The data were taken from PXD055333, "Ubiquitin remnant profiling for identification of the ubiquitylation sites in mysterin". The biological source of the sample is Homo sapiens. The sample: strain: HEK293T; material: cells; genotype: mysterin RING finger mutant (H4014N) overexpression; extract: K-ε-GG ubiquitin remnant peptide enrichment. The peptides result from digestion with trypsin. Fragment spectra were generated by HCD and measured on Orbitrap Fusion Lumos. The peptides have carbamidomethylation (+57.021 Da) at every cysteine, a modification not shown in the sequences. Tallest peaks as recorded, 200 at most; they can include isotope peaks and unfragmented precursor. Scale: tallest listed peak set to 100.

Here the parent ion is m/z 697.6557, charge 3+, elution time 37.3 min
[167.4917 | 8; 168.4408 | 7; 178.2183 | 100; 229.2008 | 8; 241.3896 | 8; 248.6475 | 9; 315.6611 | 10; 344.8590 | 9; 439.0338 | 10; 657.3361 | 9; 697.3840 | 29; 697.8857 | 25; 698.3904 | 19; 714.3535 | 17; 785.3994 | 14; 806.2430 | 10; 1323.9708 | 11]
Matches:
1. TTQSGQMSGEGK(gg)AGPPGGSSR: 60%
2. another sequence or form: 40%
Peak identities: {"657.3361": "y7", "714.3535": "y8", "785.3994": "y9"}